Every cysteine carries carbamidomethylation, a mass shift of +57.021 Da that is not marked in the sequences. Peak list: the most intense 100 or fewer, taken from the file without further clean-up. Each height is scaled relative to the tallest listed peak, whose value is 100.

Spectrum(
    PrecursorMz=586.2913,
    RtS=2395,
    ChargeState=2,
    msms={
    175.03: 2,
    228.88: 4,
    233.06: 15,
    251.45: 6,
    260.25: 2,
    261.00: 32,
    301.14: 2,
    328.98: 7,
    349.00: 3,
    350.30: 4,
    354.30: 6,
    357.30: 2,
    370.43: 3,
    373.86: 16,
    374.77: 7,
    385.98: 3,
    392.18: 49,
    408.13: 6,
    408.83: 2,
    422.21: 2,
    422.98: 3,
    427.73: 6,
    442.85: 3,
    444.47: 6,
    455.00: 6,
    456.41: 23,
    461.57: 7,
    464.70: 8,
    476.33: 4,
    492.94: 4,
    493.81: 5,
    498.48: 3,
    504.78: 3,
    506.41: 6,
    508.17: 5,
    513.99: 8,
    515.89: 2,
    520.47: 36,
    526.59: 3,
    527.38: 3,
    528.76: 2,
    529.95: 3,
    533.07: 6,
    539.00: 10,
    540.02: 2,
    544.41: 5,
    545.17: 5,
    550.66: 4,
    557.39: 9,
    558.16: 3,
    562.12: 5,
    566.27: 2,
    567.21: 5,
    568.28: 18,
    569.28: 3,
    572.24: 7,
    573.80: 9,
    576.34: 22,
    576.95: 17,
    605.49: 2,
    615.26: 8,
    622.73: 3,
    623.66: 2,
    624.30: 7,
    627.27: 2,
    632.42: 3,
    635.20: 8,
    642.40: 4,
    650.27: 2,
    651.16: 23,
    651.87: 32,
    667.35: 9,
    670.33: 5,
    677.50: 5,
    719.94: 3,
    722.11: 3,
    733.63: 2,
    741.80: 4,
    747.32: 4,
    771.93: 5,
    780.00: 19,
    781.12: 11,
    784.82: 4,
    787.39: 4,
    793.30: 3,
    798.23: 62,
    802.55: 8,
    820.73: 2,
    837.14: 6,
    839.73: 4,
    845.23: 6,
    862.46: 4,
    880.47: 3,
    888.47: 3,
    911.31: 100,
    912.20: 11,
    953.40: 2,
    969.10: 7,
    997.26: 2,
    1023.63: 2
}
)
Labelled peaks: 175.03 (y1 +R) | 392.18 (y3 +GC) | 520.47 (y4 +Q) | 651.16 (y5 +M) | 798.23 (y6 +F) | 911.31 (y7 +I) | 456.41 (y7++) | 261.00 (b2 +FI) | 997.26 (b8) | 233.06 (a2) | 373.86 (b3 or y3-H2O) | 576.95 (parent-H2O++) | 912.20 (y7 iso1)
Hits:
1. FIIFMQGCR: 0.99
Formula: C53H82N14O12S2
Mass error: +0.2 ppm
Share of listed intensity explained: 45%
Cleavages seen: 6 of 8
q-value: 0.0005
Organism: Trichococcus patagoniensis
Measured neutral mass: 1170.568 Da
Order taken from the database: F1-I2, G7-C8

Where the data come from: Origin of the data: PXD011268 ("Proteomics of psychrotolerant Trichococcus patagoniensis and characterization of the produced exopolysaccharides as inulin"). Species of origin: Trichococcus patagoniensis. Experimental condition: strain: DSM 18806T; material: cells; treatment: growth at 30 °C; extract: French press lysate, in-gel tryptic digest; fraction: gel slice c. Peptides were generated by digestion with trypsin. MS/MS on LTQ Orbitrap, fragmentation by CID. Fragment masses are of low resolution, good to about 0.5 m/z.